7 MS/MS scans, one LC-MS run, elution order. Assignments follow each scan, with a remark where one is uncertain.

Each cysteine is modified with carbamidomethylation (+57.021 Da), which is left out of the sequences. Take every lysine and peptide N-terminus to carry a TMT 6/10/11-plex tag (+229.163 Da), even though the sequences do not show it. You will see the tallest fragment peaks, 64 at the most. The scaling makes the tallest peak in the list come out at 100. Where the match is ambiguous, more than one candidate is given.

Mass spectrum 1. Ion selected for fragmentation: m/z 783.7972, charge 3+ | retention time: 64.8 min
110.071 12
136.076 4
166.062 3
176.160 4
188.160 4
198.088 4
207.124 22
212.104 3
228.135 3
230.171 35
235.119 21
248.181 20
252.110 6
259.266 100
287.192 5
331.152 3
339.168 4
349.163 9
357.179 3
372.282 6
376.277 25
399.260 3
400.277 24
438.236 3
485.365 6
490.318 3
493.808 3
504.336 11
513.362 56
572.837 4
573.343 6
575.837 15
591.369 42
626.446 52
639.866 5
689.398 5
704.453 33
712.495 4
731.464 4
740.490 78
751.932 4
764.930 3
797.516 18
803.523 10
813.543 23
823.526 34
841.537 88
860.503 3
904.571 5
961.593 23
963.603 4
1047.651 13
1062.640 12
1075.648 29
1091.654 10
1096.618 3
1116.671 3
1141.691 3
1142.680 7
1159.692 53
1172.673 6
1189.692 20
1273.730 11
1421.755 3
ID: GLILNTPHNPTGTVLSQK as its M+1 isotope
P(correct): 99%
Modifications: only the fixed ones; Matched intensity: 76%; Species: Bacillus subtilis
Fragment assignments: 110.071 -> H immonium, 207.124 -> int PH-CO, 212.104 -> int NP, 228.135 -> int LN, 230.171 -> cleaved tag, 235.119 -> int PH, 252.110 -> int HN, 287.192 -> b1+, 349.163 -> int PHN, 357.179 -> int PTGT, 372.282 -> a2+, 376.277 -> y1+, 400.277 -> b2+, 485.365 -> a3+, 504.336 -> y2+, 513.362 -> b3+, 591.369 -> y3+, 626.446 -> b4+, 704.453 -> y4+, 712.495 -> a5+, 740.490 -> b5+, 803.523 -> y5+, 813.543 -> a6+, 823.526 -> b6-H2O+, 841.537 -> b6+, 904.571 -> y6+, 961.593 -> y7+, 1047.651 -> a8+, 1062.640 -> y8+, 1075.648 -> b8+, 1141.691 -> y9-H2O+, 1159.692 -> y9+, 1172.673 -> b9-NH3+, 1189.692 -> b9+, 1273.730 -> y10+

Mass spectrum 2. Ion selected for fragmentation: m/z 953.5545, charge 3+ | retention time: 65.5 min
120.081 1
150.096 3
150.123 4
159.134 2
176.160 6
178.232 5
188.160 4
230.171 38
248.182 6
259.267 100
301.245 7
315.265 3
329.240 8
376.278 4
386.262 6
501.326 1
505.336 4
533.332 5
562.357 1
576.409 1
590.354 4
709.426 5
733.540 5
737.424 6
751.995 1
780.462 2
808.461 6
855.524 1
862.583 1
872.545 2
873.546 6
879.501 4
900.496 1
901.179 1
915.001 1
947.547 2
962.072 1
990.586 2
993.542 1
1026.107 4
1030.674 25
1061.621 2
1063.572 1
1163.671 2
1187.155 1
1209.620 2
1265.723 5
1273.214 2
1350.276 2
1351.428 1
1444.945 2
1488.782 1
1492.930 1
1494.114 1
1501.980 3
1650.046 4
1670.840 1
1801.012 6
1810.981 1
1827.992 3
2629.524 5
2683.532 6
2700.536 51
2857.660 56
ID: VGFGFAAGGSEFGGKPAEKK as its M+1 isotope
P(correct): 99%
Modifications: only the fixed ones; Matched intensity: 45%; Species: Bacillus subtilis
Fragment assignments: 120.081 -> F immonium, 230.171 -> cleaved tag, 301.245 -> a1+, 329.240 -> b1+, 376.278 -> y1+, 386.262 -> b2+, 505.336 -> a3+, 533.332 -> b3+, 562.357 -> a4+, 590.354 -> b4+, 709.426 -> a5+, 733.540 -> y2+, 737.424 -> b5+, 780.462 -> a6+, 808.461 -> b6+, 862.583 -> y3+, 879.501 -> b7+, 947.547 -> precursor-NH3+++, 993.542 -> b9+, 1030.674 -> y5+, 1209.620 -> b11+, 1444.945 -> y7+, 1501.980 -> y8+, 1810.981 -> b15-NH3+, 1827.992 -> b15+, 2857.660 -> precursor+

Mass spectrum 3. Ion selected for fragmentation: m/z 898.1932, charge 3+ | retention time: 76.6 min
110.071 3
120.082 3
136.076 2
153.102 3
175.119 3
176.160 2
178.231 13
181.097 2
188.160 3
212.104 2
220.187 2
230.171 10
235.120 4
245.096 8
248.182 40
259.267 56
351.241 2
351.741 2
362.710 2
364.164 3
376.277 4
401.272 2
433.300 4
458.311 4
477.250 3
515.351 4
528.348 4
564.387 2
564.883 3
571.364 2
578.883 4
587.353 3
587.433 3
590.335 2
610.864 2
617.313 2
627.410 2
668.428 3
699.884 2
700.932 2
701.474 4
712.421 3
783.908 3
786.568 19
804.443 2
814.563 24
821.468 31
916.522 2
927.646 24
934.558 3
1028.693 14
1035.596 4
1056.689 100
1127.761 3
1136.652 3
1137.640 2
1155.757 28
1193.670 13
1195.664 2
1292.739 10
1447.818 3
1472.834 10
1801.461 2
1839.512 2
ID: KNLIEVPM(ox)VGTTIPHEIIGR as its M+1 isotope
P(correct): 98%
Modifications: oxidation on M8; Matched intensity: 65%; Species: Bacillus subtilis
Fragment assignments: 110.071 -> H immonium, 175.119 -> y1+, 230.171 -> cleaved tag, 235.120 -> int PH, 245.096 -> int PM(ox), 351.241 -> b2++, 351.741 -> b2++ isotope, 362.710 -> y6++, 364.164 -> int PHE, 458.311 -> y4+, 477.250 -> int IPHE, 587.353 -> y5+, 587.433 -> b1+, 590.335 -> int PHEII, 701.474 -> b2+, 786.568 -> a3+, 804.443 -> y7-NH3+, 814.563 -> b3+, 821.468 -> y7+, 927.646 -> b4+, 934.558 -> y8+, 1028.693 -> a5+, 1035.596 -> y9+, 1056.689 -> b5+, 1127.761 -> a6+, 1136.652 -> y10+, 1155.757 -> b6+, 1193.670 -> y11+, 1292.739 -> y12+, 1472.834 -> y14-CH4SO+

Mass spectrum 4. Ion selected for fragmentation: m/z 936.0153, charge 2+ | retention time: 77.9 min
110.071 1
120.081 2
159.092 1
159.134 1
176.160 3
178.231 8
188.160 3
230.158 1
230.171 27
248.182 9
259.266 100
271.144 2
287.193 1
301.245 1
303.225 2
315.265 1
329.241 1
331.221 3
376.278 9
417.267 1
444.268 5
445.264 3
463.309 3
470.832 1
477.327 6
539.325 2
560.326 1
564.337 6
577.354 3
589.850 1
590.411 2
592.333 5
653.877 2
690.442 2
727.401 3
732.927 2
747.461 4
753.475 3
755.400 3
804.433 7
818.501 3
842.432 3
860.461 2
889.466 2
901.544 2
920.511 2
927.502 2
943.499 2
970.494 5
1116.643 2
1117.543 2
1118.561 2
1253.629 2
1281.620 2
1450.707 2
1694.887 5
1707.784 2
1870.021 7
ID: TNFYSQFYLTK as its M+1 isotope
P(correct): 99%
Modifications: only the fixed ones; Matched intensity: 31%; Species: Bacillus subtilis
Fragment assignments: 120.081 -> F immonium, 230.171 -> cleaved tag, 303.225 -> a1+, 331.221 -> b1+, 376.278 -> y1+, 417.267 -> a2+, 445.264 -> b2+, 477.327 -> y2+, 564.337 -> a3+, 590.411 -> y3+, 592.333 -> b3+, 727.401 -> a4+, 753.475 -> y4+, 755.400 -> b4+, 842.432 -> b5+, 970.494 -> b6+, 1870.021 -> precursor+

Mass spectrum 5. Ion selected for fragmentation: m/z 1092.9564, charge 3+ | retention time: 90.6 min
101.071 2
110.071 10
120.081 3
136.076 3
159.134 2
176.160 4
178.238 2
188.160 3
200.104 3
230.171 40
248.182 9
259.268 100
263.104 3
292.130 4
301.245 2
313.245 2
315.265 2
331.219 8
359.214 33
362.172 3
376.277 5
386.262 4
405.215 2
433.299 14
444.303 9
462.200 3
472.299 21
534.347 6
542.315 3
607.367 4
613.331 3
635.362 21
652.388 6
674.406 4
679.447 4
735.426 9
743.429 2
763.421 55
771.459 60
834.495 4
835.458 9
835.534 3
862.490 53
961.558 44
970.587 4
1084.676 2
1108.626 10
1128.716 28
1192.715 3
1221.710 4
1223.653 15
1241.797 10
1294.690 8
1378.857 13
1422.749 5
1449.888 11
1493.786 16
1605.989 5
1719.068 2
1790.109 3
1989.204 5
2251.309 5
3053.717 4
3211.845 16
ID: EIYQVVFDAQALGVAHIKPGM(ox)TGK as its M+1 isotope
P(correct): 70%
Other candidates: EIYQVVFDAQALGVAHIKP(ox)GMTGK as its M+1 isotope - 30%
Localization is not certain.
Species: Bacillus subtilis
Fragment assignments, assuming the first: 101.071 -> Q immonium, 110.071 -> H immonium, 120.081 -> F immonium, 136.076 -> Y immonium, 200.104 -> int AQ, 230.171 -> cleaved tag, 263.104 -> int FD, 292.130 -> int YQ, 331.219 -> a1+, 359.214 -> b1+, 362.172 -> int VFD, 376.277 -> y1+, 405.215 -> int IYQ, 433.299 -> y2+, 444.303 -> a2+, 462.200 -> int FDAQ, 472.299 -> b2+, 534.347 -> y3+, 607.367 -> a3+, 635.362 -> b3+, 674.406 -> y5-CH4SO+, 679.447 -> int AHIK, 735.426 -> a4+, 763.421 -> b4+, 771.459 -> y6-CH4SO+, 834.495 -> a5+, 835.458 -> y6+, 862.490 -> b5+, 961.558 -> b6+, 1108.626 -> b7+, 1128.716 -> y7-CH4SO+, 1192.715 -> y7+, 1223.653 -> b8+, 1241.797 -> y8-CH4SO+, 1294.690 -> b9+, 1378.857 -> y9-CH4SO+, 1422.749 -> b10+, 1493.786 -> b11+, 1605.989 -> y12-CH4SO+, 1719.068 -> y13-CH4SO+, 1790.109 -> y14-CH4SO+, 1989.204 -> y16-CH4SO+, 2251.309 -> y18-CH4SO+

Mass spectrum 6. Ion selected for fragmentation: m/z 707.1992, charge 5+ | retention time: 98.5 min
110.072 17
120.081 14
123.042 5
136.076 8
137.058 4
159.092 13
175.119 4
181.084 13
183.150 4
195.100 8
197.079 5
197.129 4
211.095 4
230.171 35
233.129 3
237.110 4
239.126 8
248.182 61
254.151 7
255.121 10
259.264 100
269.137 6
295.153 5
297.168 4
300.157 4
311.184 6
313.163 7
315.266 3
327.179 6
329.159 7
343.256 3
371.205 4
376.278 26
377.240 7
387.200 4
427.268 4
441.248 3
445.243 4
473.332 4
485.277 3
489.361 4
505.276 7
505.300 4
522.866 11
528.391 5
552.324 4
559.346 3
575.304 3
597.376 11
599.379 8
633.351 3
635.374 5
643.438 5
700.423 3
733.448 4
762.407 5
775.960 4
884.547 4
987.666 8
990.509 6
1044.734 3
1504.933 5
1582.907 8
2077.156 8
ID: FQAGELDWAGM(ox)PLGQLPTESLPTLKK as its M+1 isotope
P(correct): 65%
Other candidates: FQAGELDW(ox)AGMPLGQLPTESLPTLKK as its M+1 isotope - 15%
Localization is not certain.
Fragment assignments, assuming the first: 120.081 -> F immonium, 159.092 -> W immonium, 230.171 -> cleaved tag, 376.278 -> y1+, 377.240 -> b1+, 505.300 -> b2+, 522.866 -> y5++, 633.351 -> b4+, 762.407 -> b5+, 990.509 -> b7+, 1044.734 -> y5+

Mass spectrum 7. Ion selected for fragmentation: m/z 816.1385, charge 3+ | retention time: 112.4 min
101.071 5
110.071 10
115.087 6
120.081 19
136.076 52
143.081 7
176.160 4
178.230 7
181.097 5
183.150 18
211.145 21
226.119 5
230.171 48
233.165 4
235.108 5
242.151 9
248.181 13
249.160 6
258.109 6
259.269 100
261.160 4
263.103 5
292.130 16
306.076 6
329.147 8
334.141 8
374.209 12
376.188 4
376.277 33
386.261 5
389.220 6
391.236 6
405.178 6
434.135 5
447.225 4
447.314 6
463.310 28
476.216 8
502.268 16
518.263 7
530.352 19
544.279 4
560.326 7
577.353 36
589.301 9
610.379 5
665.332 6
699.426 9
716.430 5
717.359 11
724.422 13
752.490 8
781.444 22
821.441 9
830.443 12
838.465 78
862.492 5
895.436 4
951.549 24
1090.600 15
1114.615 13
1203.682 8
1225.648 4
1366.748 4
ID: LQLDYLDLYLIHWPGK as its M+1 isotope
P(correct): 85%
Modifications: only the fixed ones; Matched intensity: 24%; Species: Bacillus subtilis
Fragment assignments: 101.071 -> Q immonium, 110.071 -> H immonium, 136.076 -> Y immonium, 230.171 -> cleaved tag, 376.277 -> y1+, 530.352 -> y3+, 699.426 -> b4+, 716.430 -> y4+, 862.492 -> b5+, 1090.600 -> b7+, 1203.682 -> b8+, 1366.748 -> b9+

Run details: The biological source of the sample is Bacillus subtilis PY79. The enzyme used for digestion was trypsin. Data were collected on Orbitrap Fusion.